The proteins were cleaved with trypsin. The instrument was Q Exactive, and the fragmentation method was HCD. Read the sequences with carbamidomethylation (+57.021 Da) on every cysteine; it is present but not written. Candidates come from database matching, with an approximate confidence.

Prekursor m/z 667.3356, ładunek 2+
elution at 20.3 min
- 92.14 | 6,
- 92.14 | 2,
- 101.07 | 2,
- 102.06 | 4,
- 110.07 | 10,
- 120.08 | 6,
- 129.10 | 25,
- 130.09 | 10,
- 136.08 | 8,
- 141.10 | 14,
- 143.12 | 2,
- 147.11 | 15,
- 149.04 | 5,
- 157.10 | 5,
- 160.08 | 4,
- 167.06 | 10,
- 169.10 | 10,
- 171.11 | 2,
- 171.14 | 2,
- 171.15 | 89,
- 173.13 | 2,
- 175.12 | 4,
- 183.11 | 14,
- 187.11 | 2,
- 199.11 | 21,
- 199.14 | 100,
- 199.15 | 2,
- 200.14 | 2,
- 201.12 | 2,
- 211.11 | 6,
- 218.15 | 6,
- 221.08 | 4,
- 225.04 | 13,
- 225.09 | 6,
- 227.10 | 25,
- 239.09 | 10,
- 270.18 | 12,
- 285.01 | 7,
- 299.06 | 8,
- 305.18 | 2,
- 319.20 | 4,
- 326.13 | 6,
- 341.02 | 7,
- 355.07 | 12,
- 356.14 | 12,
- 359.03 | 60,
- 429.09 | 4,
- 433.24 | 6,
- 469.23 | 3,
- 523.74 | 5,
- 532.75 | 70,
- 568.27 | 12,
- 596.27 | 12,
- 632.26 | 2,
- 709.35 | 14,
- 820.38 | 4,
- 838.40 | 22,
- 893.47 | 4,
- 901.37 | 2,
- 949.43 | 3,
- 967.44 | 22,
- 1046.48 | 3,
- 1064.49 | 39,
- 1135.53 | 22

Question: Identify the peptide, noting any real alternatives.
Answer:
- VVAPEELM(diox)NTAK: 90%

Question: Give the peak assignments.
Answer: 147.11: y1, 218.15: y2, 319.20: y3, 433.24: y4, 596.27: y5, 709.35: y6, 838.40: y7, 967.44: y8, 1064.49: y9, 532.75: y9^2, 1135.53: y10, 568.27: y10^2, 199.14: b2, 270.18: b3, 129.10: y1-H2O, 130.09: y1-NH3, 200.14: y2-H2O, 201.12: y2-NH3, 820.38: y7-H2O, 949.43: y8-H2O, 1046.48: y9-H2O, 523.74: y9-H2O^2, 171.15: a2, 141.10: int. AP-CO, 143.12: int. VA-CO, 169.10: int. AP, 171.11: int. VA, 199.11: int. PE-CO, 227.10: int. PE, 356.14: int. PEE, 469.23: int. PEEL, 632.26: int. PEELM(diox), 102.06: Imm-E

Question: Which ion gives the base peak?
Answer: mz=199.14; ion=b2; description=the first 2 residues (VV), charge 1+